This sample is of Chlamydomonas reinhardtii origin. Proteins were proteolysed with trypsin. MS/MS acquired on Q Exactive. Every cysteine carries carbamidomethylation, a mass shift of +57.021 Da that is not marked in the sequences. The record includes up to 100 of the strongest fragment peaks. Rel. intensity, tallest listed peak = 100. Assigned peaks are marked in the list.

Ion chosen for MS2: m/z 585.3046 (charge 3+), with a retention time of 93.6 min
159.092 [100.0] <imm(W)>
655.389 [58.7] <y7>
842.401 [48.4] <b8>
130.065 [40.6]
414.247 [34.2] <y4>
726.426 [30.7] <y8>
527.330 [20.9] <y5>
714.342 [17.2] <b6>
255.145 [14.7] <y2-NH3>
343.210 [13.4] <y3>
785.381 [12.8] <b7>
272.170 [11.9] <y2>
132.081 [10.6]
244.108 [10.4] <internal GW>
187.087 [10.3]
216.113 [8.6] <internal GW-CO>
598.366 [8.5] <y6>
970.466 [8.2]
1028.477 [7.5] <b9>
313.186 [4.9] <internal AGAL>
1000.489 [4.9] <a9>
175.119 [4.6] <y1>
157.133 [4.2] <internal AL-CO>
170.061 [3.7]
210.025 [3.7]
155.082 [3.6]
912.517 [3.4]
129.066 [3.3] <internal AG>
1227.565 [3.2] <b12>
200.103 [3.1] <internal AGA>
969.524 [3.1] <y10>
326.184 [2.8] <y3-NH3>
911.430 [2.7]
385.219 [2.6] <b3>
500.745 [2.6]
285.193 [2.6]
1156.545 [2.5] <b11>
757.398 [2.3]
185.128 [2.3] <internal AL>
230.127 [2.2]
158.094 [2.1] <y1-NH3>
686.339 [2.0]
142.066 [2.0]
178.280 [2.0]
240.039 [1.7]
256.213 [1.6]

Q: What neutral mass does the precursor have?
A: The expression (m/z − 1.00728) × 3 evaluates to 1752.892 Da.

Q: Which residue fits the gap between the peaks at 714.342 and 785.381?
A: Observed difference: 71.039. Matching residue: alanine (A). Residue mass: 71.037.

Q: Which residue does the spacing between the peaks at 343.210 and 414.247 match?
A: The residue mass of alanine (A) is 71.037, which matches the gap of 71.037.

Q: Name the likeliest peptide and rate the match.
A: RVEAEEAGWAGALAAPR - 99%

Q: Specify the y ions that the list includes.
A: y1, y2, y3, y4, y5, y6, y7, y8 and y10.

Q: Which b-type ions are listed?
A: b3, b6, b7, b8, b9, b11 and b12.

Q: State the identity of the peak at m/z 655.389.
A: That's y7 at m/z 655.389, in other words the last 7 residues (GALAAPR), charge 1+.

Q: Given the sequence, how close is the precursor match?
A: +0.7 ppm, based on a calculated m/z of 585.3042.